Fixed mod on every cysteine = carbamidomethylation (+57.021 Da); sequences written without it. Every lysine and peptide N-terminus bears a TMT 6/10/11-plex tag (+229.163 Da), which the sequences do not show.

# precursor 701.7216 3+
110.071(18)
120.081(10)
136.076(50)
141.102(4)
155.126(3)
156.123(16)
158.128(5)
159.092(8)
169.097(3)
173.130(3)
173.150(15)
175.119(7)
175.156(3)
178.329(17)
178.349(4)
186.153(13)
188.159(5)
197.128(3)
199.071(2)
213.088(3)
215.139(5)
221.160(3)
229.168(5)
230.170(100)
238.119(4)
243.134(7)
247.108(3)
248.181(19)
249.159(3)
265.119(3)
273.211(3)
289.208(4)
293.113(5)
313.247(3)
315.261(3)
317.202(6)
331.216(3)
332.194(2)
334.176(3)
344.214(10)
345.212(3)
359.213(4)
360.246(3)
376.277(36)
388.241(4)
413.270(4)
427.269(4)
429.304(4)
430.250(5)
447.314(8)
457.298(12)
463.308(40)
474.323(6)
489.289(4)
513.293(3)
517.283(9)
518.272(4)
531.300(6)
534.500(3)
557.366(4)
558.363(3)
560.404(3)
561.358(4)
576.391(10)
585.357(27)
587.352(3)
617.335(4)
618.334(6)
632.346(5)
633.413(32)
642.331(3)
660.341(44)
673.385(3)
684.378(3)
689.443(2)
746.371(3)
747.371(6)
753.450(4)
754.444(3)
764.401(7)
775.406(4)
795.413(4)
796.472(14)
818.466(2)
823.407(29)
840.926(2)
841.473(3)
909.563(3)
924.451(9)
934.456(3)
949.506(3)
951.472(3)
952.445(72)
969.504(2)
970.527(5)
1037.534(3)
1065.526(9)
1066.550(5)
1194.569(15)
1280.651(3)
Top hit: EATEYEIELYGISK
Match probability: 0.90
Alternative assignments: n/a
Chemical formula: C90[13C]8H153N17[15N]2O31 | Theoretical neutral mass: 2102.1189 Da | Matched intensity: 57% | Cleavages seen: 13 of 13 | Source protein: Tenascin (TNC, P24821) | Residues: 1682-1695 | Taxon: Homo sapiens | Precursor neutral mass: 2102.143 Da
Explained peaks: immonium Y at 136.076 | internal EI-CO at 215.139 | tag ion at 230.170 | internal EI at 243.134 | internal EY-CO at 265.119 | internal EY at 293.113 | a1 at 331.216 | internal LYG at 334.176 | b1 at 359.213 | y1 at 376.277 | b2 at 430.250 | y2 at 463.308 | b3-H2O at 513.293 | b3 at 531.300 | y3 at 576.391 | a4 at 632.346 | y4 at 633.413 | b4-H2O at 642.331 | b4 at 660.341 | a5 at 795.413 | y5 at 796.472 | b5 at 823.407 | y6 at 909.563 | a6 at 924.451 | b6 at 952.445 | a7 at 1037.534 | b7 at 1065.526 | b8 at 1194.569

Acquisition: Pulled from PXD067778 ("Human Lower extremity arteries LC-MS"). The sample originates from Homo sapiens. The sample: material: lower extremity artery. The digest was prepared with trypsin. Instrument: TripleTOF 5600; fragmentation: HCD.